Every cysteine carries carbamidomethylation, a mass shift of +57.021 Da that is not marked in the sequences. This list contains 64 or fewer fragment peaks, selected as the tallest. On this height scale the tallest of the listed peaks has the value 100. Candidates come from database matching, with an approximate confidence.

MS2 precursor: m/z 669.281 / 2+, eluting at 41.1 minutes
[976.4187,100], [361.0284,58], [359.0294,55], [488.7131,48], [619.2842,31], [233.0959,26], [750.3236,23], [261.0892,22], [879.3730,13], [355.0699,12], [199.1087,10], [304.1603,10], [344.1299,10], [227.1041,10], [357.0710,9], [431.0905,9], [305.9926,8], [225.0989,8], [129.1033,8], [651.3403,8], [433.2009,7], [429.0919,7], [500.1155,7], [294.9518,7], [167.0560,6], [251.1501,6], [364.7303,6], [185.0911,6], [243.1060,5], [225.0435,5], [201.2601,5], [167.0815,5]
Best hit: Q[+0.9840]MTPEMWEER [99%]
Modified residues: deamidation on Q1; Calculated monoisotopic mass: 1336.5428 Da; Cleavages seen: 7 of 9; Taxon: Homo sapiens
Fragment ions:
976.4187,y7
488.7131,y7++
619.2842,y4
233.0959,a2
750.3236,y5
261.0892,b2
879.3730,y6
199.1087,TP internal
304.1603,y2
344.1299,b3-H2O
227.1041,PE internal
433.2009,y3

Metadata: Sample origin: Homo sapiens. Acquired with HCD fragmentation.